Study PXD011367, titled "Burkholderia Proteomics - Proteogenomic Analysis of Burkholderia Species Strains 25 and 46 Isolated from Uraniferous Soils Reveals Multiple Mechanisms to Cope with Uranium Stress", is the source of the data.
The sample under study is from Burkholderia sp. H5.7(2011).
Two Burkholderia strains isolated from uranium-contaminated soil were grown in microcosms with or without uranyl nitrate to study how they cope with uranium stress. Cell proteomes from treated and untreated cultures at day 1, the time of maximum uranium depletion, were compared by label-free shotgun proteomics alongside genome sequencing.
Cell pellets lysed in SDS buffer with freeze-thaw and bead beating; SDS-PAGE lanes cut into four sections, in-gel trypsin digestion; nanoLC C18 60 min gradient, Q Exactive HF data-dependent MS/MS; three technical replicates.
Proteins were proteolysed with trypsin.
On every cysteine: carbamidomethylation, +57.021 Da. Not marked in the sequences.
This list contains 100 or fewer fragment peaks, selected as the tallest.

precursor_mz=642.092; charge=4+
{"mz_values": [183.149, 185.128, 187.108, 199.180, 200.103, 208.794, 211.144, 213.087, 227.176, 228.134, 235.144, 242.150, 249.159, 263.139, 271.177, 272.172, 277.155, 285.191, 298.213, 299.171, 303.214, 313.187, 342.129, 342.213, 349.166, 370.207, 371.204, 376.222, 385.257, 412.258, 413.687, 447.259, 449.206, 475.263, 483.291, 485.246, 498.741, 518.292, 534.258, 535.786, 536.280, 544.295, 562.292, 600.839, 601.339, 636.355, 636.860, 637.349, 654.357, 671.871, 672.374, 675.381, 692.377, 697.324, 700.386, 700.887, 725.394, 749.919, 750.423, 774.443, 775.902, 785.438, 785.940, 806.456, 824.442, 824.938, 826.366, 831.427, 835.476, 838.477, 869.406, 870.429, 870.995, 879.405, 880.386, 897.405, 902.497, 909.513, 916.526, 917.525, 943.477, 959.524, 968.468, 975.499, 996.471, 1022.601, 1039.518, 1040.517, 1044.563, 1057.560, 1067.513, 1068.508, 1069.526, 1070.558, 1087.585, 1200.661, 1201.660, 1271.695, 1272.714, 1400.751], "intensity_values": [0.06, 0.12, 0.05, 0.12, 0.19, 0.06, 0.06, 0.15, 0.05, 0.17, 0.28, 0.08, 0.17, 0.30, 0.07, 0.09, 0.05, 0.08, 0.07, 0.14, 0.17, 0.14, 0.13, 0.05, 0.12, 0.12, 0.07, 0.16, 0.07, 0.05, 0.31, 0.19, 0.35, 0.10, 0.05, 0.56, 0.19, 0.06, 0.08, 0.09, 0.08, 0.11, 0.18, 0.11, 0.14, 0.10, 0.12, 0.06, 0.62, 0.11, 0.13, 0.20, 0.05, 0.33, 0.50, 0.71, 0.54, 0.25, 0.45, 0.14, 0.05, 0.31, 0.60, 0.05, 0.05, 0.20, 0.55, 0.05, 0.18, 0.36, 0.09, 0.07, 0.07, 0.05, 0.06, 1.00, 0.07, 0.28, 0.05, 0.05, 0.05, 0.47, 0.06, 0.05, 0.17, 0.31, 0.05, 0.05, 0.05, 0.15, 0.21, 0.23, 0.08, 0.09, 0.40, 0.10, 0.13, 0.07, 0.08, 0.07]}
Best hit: RDVNPDEAVAVGAAIQGQVLSGDRK
Posterior probability: 99%
Other possibilities: none
Modifications: none
Molecular formula: C107H181N35O38
Theoretical neutral mass: 2564.3307 Da
Intensity explained: 62%
Bond coverage: 19 of 24
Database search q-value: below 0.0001
Order not shown by the fragments: R1-V3, P5-D6, G22-D23, R24-K25
Explained peaks: b8 (897.405); y14(2+) M+1 (700.887); b4 (485.246); b7 (826.366); y14(2+) (700.386); y9 (959.524); y15(2+) M+1 (750.423); y10 (1087.585); b8(2+) (449.206); b6 (697.324); y16(2+) (785.438); b7(2+) (413.687); y15(2+) (749.919); b10 M+1 (1068.508); b10 (1067.513); y6 (675.381); internal-GAA (200.103); b9(2+) (498.741); y5 (562.292); y2 (303.214); internal-QV (228.134); b9 (996.471); internal-PD (213.087); internal-IQG (299.171); internal-AIQ (313.187); y11(2+) M+1 (601.339); y7 (774.443); y11 M+1 (1201.660); internal-PDE (342.129); y13(2+) M+1 (672.374); b6(2+) (349.166); y12(2+) M+1 (636.860); internal-AIQG (370.207); internal-AI (185.128); y10(2+) (544.295); y11(2+) (600.839); y13(2+) (671.871); y12(2+) (636.355); y11 (1200.661); y4 (475.263); y10-17 (1070.558); y10-17(2+) (535.786); a8 (869.406); b10(2+) (534.258); internal-IQ (242.150); y12 (1271.695); b3 (371.204); y8 (902.497); b8-17 (880.386); a10 M+1 (1040.517); a10 (1039.518)